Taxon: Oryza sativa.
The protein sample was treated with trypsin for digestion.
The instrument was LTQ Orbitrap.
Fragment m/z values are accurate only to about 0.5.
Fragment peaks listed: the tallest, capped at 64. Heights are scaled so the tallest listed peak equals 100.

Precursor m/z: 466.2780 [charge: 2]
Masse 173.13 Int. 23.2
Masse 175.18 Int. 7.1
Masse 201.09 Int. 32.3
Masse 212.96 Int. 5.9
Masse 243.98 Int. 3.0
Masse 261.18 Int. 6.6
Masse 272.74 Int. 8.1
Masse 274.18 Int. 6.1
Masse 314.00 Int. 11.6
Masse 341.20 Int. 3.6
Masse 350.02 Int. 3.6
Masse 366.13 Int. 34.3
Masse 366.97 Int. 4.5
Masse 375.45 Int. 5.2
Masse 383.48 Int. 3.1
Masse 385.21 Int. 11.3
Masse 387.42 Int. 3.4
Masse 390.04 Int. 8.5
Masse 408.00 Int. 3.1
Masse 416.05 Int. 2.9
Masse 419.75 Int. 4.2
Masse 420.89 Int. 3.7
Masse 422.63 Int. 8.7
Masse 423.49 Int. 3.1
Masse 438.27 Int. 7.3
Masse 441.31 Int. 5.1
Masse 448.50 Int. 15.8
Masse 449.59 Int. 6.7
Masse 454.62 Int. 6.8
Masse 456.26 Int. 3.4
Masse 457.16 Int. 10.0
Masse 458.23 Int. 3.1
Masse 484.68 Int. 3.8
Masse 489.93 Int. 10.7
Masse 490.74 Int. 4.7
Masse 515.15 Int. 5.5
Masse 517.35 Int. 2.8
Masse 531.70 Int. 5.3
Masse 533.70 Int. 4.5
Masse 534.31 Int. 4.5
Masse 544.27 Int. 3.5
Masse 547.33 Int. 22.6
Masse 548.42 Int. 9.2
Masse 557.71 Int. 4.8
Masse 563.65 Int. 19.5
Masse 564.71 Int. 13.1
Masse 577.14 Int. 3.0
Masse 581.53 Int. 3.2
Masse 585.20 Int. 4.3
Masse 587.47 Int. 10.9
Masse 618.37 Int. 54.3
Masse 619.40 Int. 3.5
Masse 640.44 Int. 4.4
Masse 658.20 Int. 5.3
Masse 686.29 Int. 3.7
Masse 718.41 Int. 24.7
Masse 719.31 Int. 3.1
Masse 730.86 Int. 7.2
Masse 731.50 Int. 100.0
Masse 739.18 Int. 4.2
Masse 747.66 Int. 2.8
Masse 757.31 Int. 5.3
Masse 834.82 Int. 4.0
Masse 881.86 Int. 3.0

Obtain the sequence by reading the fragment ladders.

Precursor record: m/z 466.2780 | charge 2+ | neutral mass 930.541 Da.

y series (read from the C-terminus; start 19.018, water plus a proton):
y1 175.18: +156.16 = R
y2 274.18: +99.00 = V
y3 387.42: +113.24 = L/I
y4 547.33: +159.91 = C(+57.02)
y5 618.37: +71.04 = A
y6 731.50: +113.13 = L/I
Taking the last y ion from MH+ leaves 200.05 = perhaps A + E, or L/I + S, or T + V (order unknown)

Here is the b series, read from the N-terminus and starting from a proton (1.007):
b2 201.09: +200.08 = perhaps A + E, or L/I + S, or T + V (order unknown)
b3 314.00: +112.91 = L/I
b4 385.21: +71.21 = A
b ion 757.31: +372.10 = maybe W + W
MH+ less water exceeds the last b ion by 156.23, corresponding to R

Reading, N- to C-terminus: (200.08 Da)LAC(cam)LVR (unresolved stretches are given as masses). Each L may be isoleucine.

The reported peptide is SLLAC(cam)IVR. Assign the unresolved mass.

200.08: SL, 200.116 by calculation
Calculated mass 930.532 Da; observed 930.541 Da.

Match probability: 99%
Ions assigned: {"175.18": "y1", "274.18": "y2", "387.42": "y3", "547.33": "y4", "618.37": "y5", "731.50": "y6", "366.13": "y6++", "201.09": "b2", "314.00": "b3", "385.21": "b4", "757.31": "b7", "640.44": "b6-H2O", "173.13": "a2", "457.16": "p-H2O++", "548.42": "y4 isotope", "619.40": "y5 isotope"}